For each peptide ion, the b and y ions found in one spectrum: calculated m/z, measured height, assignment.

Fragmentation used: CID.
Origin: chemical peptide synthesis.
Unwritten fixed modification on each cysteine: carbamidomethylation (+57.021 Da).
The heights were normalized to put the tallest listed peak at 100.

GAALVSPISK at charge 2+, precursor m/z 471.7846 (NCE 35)
147.1128;1% "y1"
200.1030;19% "b3"
234.1448;3% "y2"
266.1605;1% "y5²⁺"
313.1870;40% "b4"
315.6947;1% "y6²⁺"
347.2289;1% "y3"
372.2367;3% "y7²⁺"
407.7553;21% "y8²⁺"
412.2554;71% "b5"
443.2738;1% "y9²⁺"
444.2816;17% "y4"
499.2875;13% "b6"
531.3137;91% "y5"
596.3402;1% "b7"
630.3821;100% "y6"
709.4243;5% "b8"
743.4662;16% "y7"
796.4564;3% "b9"
814.5033;6% "y8"

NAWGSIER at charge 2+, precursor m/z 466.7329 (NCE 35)
175.1190;2% "y1"
186.0873;23% "b2"
304.1616;3% "y2"
372.1666;52% "b3"
374.1928;16% "y6²⁺"
409.7114;8% "y7²⁺"
417.2456;5% "y3"
429.1881;6% "b4"
504.2776;7% "y4"
516.2201;2% "b5"
561.2991;96% "y5"
629.3042;1% "b6"
747.3784;100% "y6"
758.3468;2% "b7"
818.4155;1% "y7"

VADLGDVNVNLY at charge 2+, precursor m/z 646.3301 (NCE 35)
182.0812;6% "y1"
286.1397;9% "b3"
295.1652;22% "y2"
399.2238;11% "b4"
409.2082;31% "y3"
456.2453;6% "b5"
508.2766;15% "y4"
571.2722;36% "b6"
622.3195;75% "y5"
670.3406;75% "b7"
721.3879;20% "y6"
784.3835;32% "b8"
836.4149;3% "y7"
883.4520;71% "b9"
893.4363;9% "y8"
997.4949;62% "b10"
1006.5204;4% "y9"
1110.5790;100% "b11"
1121.5474;1% "y10"
1192.5845;4% "y11"

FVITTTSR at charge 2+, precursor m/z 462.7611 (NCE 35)
175.1190;1% "y1"
247.1441;46% "b2"
262.1510;2% "y2"
283.1506;1% "y5²⁺"
339.6927;6% "y6²⁺"
360.2282;13% "b3"
363.1987;6% "y3"
389.2269;1% "y7²⁺"
562.3235;1% "b5"
565.2940;34% "y5"
663.3712;1% "b6"
678.3781;100% "y6"
750.4033;1% "b7"
777.4465;2% "y7"

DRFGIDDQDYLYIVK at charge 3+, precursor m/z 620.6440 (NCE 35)
210.1055;1% "b3²⁺"
246.1812;21% "y2"
272.1353;13% "b2"
295.1583;1% "b5²⁺"
318.2100;1% "y5²⁺"
352.6718;3% "b6²⁺"
359.2653;32% "y3"
399.7416;19% "y6²⁺"
410.1852;15% "b7²⁺"
419.2037;22% "b3"
457.2551;12% "y7²⁺"
474.2145;74% "b8²⁺"
476.2252;7% "b4"
521.2844;24% "y8²⁺"
522.3286;93% "y4"
531.7280;73% "b9²⁺"
578.7979;21% "y9²⁺"
589.3093;61% "b5"
613.2596;19% "b10²⁺"
635.4127;73% "y5"
636.3113;34% "y10²⁺"
669.8017;92% "b11²⁺"
692.8534;3% "y11²⁺"
704.3362;38% "b6"
721.3641;3% "y12²⁺"
751.3333;60% "b12²⁺"
794.8983;14% "y13²⁺"
798.4760;100% "y6"
807.8754;71% "b13²⁺"
819.3632;21% "b7"
857.4096;84% "b14²⁺"
872.9489;1% "y14²⁺"
913.5029;87% "y7"
947.4218;8% "b8"
1041.5615;6% "y8"
1062.4487;12% "b9"
1156.5885;2% "y9"
1225.5120;5% "b10"
1271.6154;1% "y10"
1338.5961;1% "b11"
1501.6594;1% "b12"
1614.7434;1% "b13"

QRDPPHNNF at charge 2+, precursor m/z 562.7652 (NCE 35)
280.1292;1% "y2"
285.1670;2% "b2"
363.1719;1% "y6²⁺"
366.1828;4% "b6²⁺"
394.1721;3% "y3"
400.1939;95% "b3"
423.2043;9% "b7²⁺"
480.2257;22% "b8²⁺"
497.2467;1% "b4"
498.7359;3% "y8²⁺"
531.2310;10% "y4"
594.2994;1% "b5"
628.2838;2% "y5"
725.3365;100% "y6"
731.3583;8% "b6"
840.3635;2% "y7"
845.4012;1% "b7"
959.4442;1% "b8"

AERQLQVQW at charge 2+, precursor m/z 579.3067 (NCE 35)
201.0870;1% "b2"
205.0972;24% "y1"
243.1270;1% "b4²⁺"
333.1557;36% "y2"
357.1881;9% "b3"
363.6983;5% "b6²⁺"
413.2325;17% "b7²⁺"
432.2242;28% "y3"
477.2618;100% "b8²⁺"
479.2669;1% "y7²⁺"
485.2467;7% "b4"
560.2827;17% "y4"
598.3307;29% "b5"
673.3668;3% "y5"
726.3893;72% "b6"
801.4254;5% "y6"
825.4577;97% "b7"
953.5163;81% "b8"
957.5265;3% "y7"

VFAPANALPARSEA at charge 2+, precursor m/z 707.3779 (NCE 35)
219.0975;4% "y2"
247.1441;8% "b2"
306.1296;1% "y3"
318.1812;9% "b3"
372.2060;1% "y7²⁺"
415.2340;1% "b4"
462.2307;4% "y4"
486.2711;3% "b5"
500.2645;1% "y10²⁺"
533.2678;2% "y5"
548.7909;82% "y11²⁺"
554.8167;2% "b11²⁺"
584.3094;66% "y12²⁺"
598.3328;2% "b12²⁺"
600.3140;5% "b6"
630.3206;100% "y6"
657.8437;3% "y13²⁺"
662.8541;28% "b13²⁺"
671.3511;16% "b7"
743.4046;23% "y7"
784.4352;33% "b8"
814.4418;10% "y8"
881.4880;1% "b9"
928.4847;9% "y9"
952.5251;3% "b10"
999.5218;2% "y10"
1096.5746;43% "y11"
1108.6262;4% "b11"
1167.6117;10% "y12"
1195.6582;2% "b12"
1314.6801;1% "y13"
1324.7008;1% "b13"

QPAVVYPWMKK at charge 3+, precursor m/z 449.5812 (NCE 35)
138.1075;1% "y2²⁺"
147.1128;7% "y1"
203.6278;1% "y3²⁺"
226.1186;1% "b2"
275.2078;5% "y2"
297.1557;1% "b3"
345.1938;65% "y5²⁺"
396.2242;1% "b4"
406.2483;9% "y3"
426.7255;58% "y6²⁺"
476.2597;100% "y7²⁺"
495.2926;1% "b5"
525.7939;12% "y8²⁺"
561.3124;34% "y9²⁺"
592.3276;20% "y4"
600.8154;7% "b10²⁺"
658.3559;1% "b6"
689.3803;43% "y5"
852.4437;2% "y6"
941.4880;5% "b8"
951.5121;1% "y7"
1072.5284;1% "b9"

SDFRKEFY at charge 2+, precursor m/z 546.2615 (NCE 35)
182.0812;4% "y1"
203.0663;1% "b2"
329.1496;6% "y2"
350.1347;1% "b3"
371.6978;1% "y5²⁺"
382.1903;3% "b6²⁺"
445.2320;100% "y6²⁺"
455.7245;19% "b7²⁺"
458.1922;1% "y3"
502.7455;2% "y7²⁺"
506.2358;2% "b4"
586.2871;1% "y4"
634.3307;4% "b5"
742.3882;1% "y5"
763.3734;7% "b6"
889.4567;2% "y6"
910.4418;4% "b7"
1004.4836;1% "y7"

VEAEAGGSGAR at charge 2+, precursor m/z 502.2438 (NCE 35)
175.1190;9% "y1"
224.1192;1% "y5²⁺"
229.1183;54% "b2"
246.1561;6% "y2"
288.1484;1% "y7²⁺"
300.1554;17% "b3"
303.1775;9% "y3"
388.1883;8% "y9²⁺"
390.2096;8% "y4"
429.1980;26% "b4"
447.2310;23% "y5"
557.2566;12% "b6"
575.2896;57% "y7"
614.2780;9% "b7"
701.3101;4% "b8"
704.3322;29% "y8"
758.3315;2% "b9"
775.3693;100% "y9"
829.3687;4% "b10"
904.4119;2% "y10"

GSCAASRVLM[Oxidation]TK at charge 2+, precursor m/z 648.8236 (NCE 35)
248.1605;23% "y2"
305.0914;5% "b3"
345.6530;2% "b7²⁺"
376.1285;4% "b4"
382.2284;1% "y6²⁺"
395.1872;30% "b8²⁺"
395.1959;30% "y3"
447.1656;5% "b5"
451.7293;2% "b9²⁺"
461.2629;4% "y8²⁺"
496.7815;10% "y9²⁺"
508.2799;18% "y4"
525.2469;8% "b10²⁺"
534.1977;4% "b6"
575.7708;10% "b11²⁺"
576.7968;26% "y10²⁺"
620.3129;30% "y11²⁺"
690.2988;25% "b7"
763.4495;10% "y6"
789.3672;39% "b8"
850.4815;29% "y7"
902.4512;100% "b9"
921.5186;29% "y8"
992.5557;16% "y9"
1049.4867;63% "b10"
1150.5343;28% "b11"
1152.5864;3% "y10"
1239.6184;1% "y11"

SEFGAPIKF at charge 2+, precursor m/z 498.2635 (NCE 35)
166.0863;17% "y1"
217.0819;46% "b2"
288.1812;1% "y5²⁺"
294.1812;33% "y2"
364.1503;17% "b3"
390.2262;26% "y7²⁺"
407.2653;4% "y3"
415.7240;14% "b8²⁺"
421.1718;4% "b4"
492.2089;7% "b5"
504.3181;33% "y4"
575.3552;9% "y5"
589.2617;1% "b6"
632.3766;40% "y6"
702.3457;34% "b7"
779.4450;100% "y7"
830.4407;34% "b8"
908.4876;1% "y8"